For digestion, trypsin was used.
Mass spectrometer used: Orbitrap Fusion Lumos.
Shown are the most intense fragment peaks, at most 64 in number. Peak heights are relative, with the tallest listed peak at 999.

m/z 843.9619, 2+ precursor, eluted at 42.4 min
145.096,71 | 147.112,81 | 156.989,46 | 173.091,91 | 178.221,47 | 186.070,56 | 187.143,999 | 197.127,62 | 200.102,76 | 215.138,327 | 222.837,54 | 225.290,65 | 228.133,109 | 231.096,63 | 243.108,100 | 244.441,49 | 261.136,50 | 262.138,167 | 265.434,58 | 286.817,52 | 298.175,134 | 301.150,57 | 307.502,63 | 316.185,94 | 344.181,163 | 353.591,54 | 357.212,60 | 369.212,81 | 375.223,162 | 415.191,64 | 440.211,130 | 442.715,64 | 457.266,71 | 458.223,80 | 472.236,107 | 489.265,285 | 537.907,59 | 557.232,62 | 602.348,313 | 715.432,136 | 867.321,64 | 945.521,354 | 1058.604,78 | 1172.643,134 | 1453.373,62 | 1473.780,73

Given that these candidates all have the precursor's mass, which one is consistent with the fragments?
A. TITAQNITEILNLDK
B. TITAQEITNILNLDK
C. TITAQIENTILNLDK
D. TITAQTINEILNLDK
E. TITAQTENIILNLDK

It's A: TITAQNITEILNLDK. Ion types: b and y; matched: 11 for A, 9 for B, 9 for C, 9 for D and 9 for E.

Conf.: 0.99
Peaks accounted for: TA-CO internal (145.10); y1 (147.11); TA internal (173.09); a2 (187.14); b2-H2O (197.13); AQ internal (200.10); b2 (215.14); NI internal (228.13); TE internal (231.10); QN internal (243.11); y2 (262.14); b3-H2O (298.18); TAQ internal (301.15); b3 (316.19); ITE internal (344.18); y3-H2O (357.21); b4-H2O (369.21); y3 (375.22); TAQN internal (415.19); ITEI internal (457.27); NITE internal (458.22); y4-NH3 (472.24); y4 (489.27); y5 (602.35); y6 (715.43); y8 (945.52); y9 (1058.60); y10 (1172.64)